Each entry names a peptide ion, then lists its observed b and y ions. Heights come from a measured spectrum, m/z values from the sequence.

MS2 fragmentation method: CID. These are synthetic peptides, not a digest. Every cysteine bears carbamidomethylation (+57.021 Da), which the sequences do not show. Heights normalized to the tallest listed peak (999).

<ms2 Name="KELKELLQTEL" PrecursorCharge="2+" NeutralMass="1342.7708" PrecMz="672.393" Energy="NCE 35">
<masses>258.145 261.145 362.192 371.229 487.282 490.251 491.800 499.324 542.324 543.824 603.335 606.845 608.345 628.366 716.419 741.451 845.461 854.535 973.556 982.593 1083.641 1086.641 1212.683 1215.683</masses>
<heights>32 14 67 88 13 87 41 113 80 12 63 999 31 283 18 135 6 264 39 326 134 64 17 111</heights>
<label>"b2" "y2" "y3" "b3" "y8^2+" "y4" "b8^2+" "b4" "b9^2+" "y9^2+" "y5" "b10^2+" "y10^2+" "b5" "y6" "b6" "y7" "b7" "y8" "b8" "b9" "y9" "b10" "y10"</label>
</ms2>

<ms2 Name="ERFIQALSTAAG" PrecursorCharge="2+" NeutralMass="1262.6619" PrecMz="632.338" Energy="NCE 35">
<masses>218.114 286.151 319.161 373.203 406.193 429.745 433.219 473.261 519.277 523.785 546.303 559.304 590.314 594.822 674.362 718.373 745.399 831.457 858.483 945.515 978.525 1046.563 1117.600 1134.627</masses>
<heights>15 7 20 3 122 17 3 11 35 33 42 314 43 999 68 35 46 3 327 73 5 54 47 1</heights>
<label>"y3" "b2" "y4" "b6^2+" "y5" "b7^2+" "b3" "b8^2+" "y6" "b9^2+" "b4" "b10^2+" "y7" "b11^2+" "b5" "y8" "b6" "y9" "b7" "b8" "y10" "b9" "b10" "y11"</label>
</ms2>

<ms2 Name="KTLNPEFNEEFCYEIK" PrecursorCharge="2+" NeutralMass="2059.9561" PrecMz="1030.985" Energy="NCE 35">
<masses>343.234 389.239 457.277 537.267 552.303 554.330 559.247 616.269 675.322 683.372 689.803 712.333 754.324 755.338 830.441 859.402 901.391 916.414 944.484 957.933 988.444 1073.526 1117.487 1202.569 1231.530 1349.637 1378.598 1507.641 1509.668 1604.694 1672.731 1718.737 1801.774 1831.821 1914.858 1932.868</masses>
<heights>49 86 208 40 175 67 44 21 305 255 19 326 37 449 262 511 105 54 135 47 471 164 167 210 408 146 383 71 161 999 45 116 113 51 24 36</heights>
<label>"b3" "y3" "b4" "b9^2+" "y4" "b5" "y8^2+" "y9^2+" "b11^2+" "b6" "y10^2+" "y5" "y11^2+" "b12^2+" "b7" "y6" "b14^2+" "y14^2+" "b8" "b15^2+" "y7" "b9" "y8" "b10" "y9" "b11" "y10" "y11" "b12" "y12" "b13" "y13" "b14" "y14" "b15" "y15"</label>
</ms2>